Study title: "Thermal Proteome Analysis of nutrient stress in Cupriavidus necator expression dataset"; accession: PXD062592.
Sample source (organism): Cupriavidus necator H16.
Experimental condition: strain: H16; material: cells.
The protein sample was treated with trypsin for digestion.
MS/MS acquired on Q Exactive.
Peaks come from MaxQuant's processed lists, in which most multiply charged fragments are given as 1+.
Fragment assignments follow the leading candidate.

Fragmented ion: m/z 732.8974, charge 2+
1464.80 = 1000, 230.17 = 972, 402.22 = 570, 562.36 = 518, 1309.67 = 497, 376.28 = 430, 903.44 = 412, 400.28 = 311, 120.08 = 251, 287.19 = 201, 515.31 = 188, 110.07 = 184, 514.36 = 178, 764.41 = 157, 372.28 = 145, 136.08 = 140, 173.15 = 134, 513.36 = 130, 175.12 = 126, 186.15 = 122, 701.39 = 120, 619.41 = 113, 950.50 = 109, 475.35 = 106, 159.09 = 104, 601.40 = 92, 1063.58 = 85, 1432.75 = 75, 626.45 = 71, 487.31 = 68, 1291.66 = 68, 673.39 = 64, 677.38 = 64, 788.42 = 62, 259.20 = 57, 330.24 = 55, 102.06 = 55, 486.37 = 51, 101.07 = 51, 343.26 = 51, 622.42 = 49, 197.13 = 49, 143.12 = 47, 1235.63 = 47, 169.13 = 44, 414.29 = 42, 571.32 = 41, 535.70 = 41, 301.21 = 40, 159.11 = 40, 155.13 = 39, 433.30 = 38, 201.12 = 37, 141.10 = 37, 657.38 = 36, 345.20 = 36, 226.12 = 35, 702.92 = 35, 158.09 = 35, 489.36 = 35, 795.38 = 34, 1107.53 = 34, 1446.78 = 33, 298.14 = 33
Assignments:
- y1, 376.28
- y2, 562.36
- y3, 677.38
- y4, 764.41
- y5, 950.50
- y6, 1063.58
- b1, 287.19
- b2, 402.22
- b3, 515.31
- b4, 701.39
- b5, 788.42
- b6, 903.44
- a1, 259.20
- a3, 487.31
- a4, 673.39
- precursor, 1464.80
- W immonium, 159.09
- intact tag, 230.17
Sequence: (tmt)-GDIWSDWK(tmt) - firm, 99%
Mods: a TMT 6/10/11-plex tag on the N-terminus and a TMT 6/10/11-plex tag on K8
Chemical formula: C63[13C]8H103N13[15N]2O18
Backbone bonds with an ion: 7 of 7
Protein's organism: Cupriavidus necator
Observed mass: 1463.780 Da